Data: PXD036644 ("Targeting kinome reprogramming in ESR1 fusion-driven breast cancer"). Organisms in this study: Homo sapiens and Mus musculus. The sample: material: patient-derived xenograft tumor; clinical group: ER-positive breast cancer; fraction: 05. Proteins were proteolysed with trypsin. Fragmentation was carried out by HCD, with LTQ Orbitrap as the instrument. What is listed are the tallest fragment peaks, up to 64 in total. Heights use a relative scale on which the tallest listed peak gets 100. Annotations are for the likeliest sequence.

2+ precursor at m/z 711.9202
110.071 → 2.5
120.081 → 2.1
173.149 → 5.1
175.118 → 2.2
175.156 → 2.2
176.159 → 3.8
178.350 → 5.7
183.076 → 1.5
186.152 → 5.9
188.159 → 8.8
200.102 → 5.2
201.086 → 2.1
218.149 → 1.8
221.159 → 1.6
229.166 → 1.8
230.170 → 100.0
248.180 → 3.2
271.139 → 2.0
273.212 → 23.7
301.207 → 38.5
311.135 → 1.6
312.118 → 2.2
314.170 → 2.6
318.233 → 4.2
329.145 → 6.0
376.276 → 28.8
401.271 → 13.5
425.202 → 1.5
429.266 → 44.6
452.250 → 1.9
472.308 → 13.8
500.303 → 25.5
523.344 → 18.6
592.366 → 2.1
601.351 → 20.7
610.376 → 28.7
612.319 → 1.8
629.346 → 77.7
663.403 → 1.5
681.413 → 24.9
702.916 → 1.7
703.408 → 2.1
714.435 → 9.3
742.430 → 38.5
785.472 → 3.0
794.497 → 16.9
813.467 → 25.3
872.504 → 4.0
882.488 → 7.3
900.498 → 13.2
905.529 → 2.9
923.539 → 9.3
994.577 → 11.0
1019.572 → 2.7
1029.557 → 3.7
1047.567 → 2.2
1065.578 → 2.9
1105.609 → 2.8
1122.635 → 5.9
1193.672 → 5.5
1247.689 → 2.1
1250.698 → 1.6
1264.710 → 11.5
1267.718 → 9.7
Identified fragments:
ion	m/z
imm F	120.08
int. AE-H2O	183.08
int. QA	200.10
int. AE	201.09
cleaved tag	230.17
a_1	273.21
b_1	301.21
int. QAE-H2O	311.14
int. AEL	314.17
int. QAE	329.15
y_1	376.28
a_2	401.27
b_2	429.27
a_3	472.31
b_3	500.30
y_2	523.34
y_3-H2O	592.37
a_4	601.35
y_3	610.38
b_4-NH3	612.32
b_4	629.35
y_4-H2O	663.40
y_4	681.41
prec-H2O++	702.92
prec-NH3++	703.41
a_5	714.44
b_5	742.43
a_6	785.47
y_5	794.50
b_6	813.47
a_7	872.50
b_7-H2O	882.49
b_7	900.50
y_6-H2O	905.53
y_6	923.54
y_7	994.58
a_8	1019.57
b_8-H2O	1029.56
b_8	1047.57
y_8-NH3	1105.61
y_8	1122.64
Assignment: [TMT6plex]-AQAELASFK[TMT6plex]
Probability: 99%
Close rivals: n/a
Modifications: a TMT 6/10/11-plex tag on the N-terminus and a TMT 6/10/11-plex tag on K9
Mass error: -1.8 ppm
Backbone bonds with an ion: 8 of 8
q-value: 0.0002
Organism: Homo sapiens
Observed mass: 1421.826 Da